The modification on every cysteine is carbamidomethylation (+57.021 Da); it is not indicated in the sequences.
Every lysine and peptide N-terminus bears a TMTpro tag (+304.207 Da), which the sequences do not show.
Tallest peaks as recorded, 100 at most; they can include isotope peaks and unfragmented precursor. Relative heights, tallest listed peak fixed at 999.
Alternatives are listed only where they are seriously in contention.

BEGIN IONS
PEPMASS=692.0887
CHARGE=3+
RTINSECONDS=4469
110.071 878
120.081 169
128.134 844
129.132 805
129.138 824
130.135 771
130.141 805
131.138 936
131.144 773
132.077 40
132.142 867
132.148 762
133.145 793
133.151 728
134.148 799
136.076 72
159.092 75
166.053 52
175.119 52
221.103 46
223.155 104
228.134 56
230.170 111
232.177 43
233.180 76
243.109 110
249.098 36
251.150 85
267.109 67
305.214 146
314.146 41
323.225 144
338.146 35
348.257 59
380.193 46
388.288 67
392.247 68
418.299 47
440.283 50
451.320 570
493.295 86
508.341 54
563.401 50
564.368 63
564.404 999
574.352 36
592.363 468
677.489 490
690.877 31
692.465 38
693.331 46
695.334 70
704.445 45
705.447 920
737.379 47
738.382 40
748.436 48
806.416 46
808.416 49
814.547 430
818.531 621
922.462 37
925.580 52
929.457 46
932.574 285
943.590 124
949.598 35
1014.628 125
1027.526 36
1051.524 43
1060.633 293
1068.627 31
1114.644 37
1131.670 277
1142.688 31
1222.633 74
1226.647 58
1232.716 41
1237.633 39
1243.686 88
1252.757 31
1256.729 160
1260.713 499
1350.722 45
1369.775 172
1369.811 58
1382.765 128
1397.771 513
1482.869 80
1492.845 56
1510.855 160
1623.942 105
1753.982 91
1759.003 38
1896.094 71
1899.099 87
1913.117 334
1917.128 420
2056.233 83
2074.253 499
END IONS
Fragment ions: 451.320 = y1 +K | 564.404 = y2 +L | 677.489 = y3 +I | 814.547 = y4 +H | 943.590 = y5 +E | 1014.628 = y6 +A | 1142.688 = y7 +Q | 1256.729 = y8 +N | 1369.811 = y9 +I | 392.247 = b1 +S | 493.295 = b2 +T | 592.363 = b3 +V | 705.447 = b4 +L | 818.531 = b5 +I | 932.574 = b6 +N | 1060.633 = b7 +Q | 1131.670 = b8 +A | 1260.713 = b9 +E | 1397.771 = b10 +H | 1510.855 = b11 +I | 1623.942 = b12 +L | 925.580 = y5-H2O | 574.352 = b3-H2O | 1114.644 = b8-NH3 | 1243.686 = b9-NH3 | 1492.845 = b11-H2O | 564.368 = a3 | 1232.716 = a9 | 1369.775 = a10 | 1482.869 = a11 | 2074.253 = precursor | 223.155 = int HI-CO | 228.134 = int IN | 243.109 = int NQ | 249.098 = int EH-H2O | 251.150 = int HI | 267.109 = int EH | 314.146 = int NQA | 338.146 = int AEH | 380.193 = int EHI | 110.071 = H immonium | 305.214 = whole tag | 128.134 = reporter ion | 129.132 = reporter ion | 129.138 = reporter ion | 130.135 = reporter ion | 130.141 = reporter ion | 131.138 = reporter ion | 131.144 = reporter ion | 132.142 = reporter ion | 132.148 = reporter ion | 133.145 = reporter ion | 133.151 = reporter ion | 134.148 = reporter ion
Candidate peptides:
- STVLINQAEHILK, probability 99%
Calculated mass: 2073.2443 Da
Precursor error: -0.0 ppm
Explained intensity: 85%
Bond coverage: 12 of 12
Source protein: RING-type E3 ubiquitin transferase (Mid2, A0A0G2JWJ3)
Observed mass: 2073.244 Da

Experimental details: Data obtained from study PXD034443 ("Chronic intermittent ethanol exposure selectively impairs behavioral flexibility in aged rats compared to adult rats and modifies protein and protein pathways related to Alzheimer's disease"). Taxon: Rattus norvegicus. The sample: material: hippocampus; time: aged (70 weeks old at start); tmt mix: ethanol gavage and water gavage rats; fraction: 9. The digestion used trypsin. The spectra were recorded on Q Exactive HF.